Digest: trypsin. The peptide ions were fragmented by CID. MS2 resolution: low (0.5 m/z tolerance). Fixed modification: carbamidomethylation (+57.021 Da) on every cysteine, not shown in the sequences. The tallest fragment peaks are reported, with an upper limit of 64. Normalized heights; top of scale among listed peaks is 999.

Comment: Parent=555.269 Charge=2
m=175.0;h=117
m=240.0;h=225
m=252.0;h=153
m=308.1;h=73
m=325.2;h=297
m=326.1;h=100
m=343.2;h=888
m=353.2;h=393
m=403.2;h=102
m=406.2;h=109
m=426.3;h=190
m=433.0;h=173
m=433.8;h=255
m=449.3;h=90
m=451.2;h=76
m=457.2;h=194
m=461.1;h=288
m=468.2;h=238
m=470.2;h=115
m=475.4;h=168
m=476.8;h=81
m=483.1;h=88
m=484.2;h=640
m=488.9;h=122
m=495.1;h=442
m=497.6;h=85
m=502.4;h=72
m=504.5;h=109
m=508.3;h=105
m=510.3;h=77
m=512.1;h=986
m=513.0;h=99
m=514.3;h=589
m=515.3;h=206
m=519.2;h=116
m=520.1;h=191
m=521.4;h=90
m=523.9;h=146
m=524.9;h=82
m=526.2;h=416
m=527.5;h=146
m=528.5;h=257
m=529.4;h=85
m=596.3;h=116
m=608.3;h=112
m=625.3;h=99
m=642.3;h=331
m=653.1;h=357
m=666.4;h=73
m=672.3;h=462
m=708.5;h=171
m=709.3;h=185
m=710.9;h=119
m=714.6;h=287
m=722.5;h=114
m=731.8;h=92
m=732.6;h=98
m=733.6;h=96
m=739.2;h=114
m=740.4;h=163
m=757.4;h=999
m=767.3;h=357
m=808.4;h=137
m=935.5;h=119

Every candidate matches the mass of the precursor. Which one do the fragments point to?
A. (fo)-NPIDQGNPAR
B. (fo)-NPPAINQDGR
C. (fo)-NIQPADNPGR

(fo)-NPIDQGNPAR, candidate A. b and y ions matched: 14 for A, 6 for B and 3 for C.

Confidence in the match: fairly confident, 90%
Fragment matches:
ion	m/z
y1+	175.0
b2+	240.0
a3+ or y3-H2O+	325.2
y3+	343.2
b3+	353.2
b4-NH3+	451.2
y4+	457.2
b4+	468.2
y9++	484.2
y5+	514.3
y5+ 13C	515.3
b5+	596.3
y6-NH3+ or a6+	625.3
y6+	642.3
b6+	653.1
y7+	757.4
b7+	767.3
b9+	935.5